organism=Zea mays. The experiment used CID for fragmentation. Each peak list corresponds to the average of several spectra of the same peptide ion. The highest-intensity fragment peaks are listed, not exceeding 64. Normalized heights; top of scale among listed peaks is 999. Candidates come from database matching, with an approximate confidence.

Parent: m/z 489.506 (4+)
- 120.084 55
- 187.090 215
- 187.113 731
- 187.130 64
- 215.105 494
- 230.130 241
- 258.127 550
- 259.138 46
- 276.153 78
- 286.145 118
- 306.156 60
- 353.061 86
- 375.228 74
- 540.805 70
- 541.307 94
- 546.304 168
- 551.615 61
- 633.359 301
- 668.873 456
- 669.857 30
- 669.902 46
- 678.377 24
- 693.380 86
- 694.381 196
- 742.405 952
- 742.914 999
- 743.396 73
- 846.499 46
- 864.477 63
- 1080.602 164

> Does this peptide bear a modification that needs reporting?
No modification to report.

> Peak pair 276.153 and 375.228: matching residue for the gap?
The gap is 99.075, which matches valine (V), residue mass 99.068.

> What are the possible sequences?
* DVAWFANAPHKELTVEK (confidence 99%)

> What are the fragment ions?
120.084 is immonium F; 187.113 is a2; 215.105 is b2; 230.130 is y4-NH3++; 258.127 is int AW; 259.138 is y2-NH3; 276.153 is y2; 286.145 is b3; 306.156 is int APH; 375.228 is y3; 540.805 is y9++; 541.307 is y9++ 13C; 633.359 is y11++; 668.873 is y12++; 742.405 is y13++; 742.914 is y13++ 13C; 846.499 is y7; 1080.602 is y9

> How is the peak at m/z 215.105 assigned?
The signal at m/z 215.105 is annotated b2: the first 2 residues (DV), charge 1+.

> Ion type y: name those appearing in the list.
y2, y3, y7, y9, y11, y12 and y13.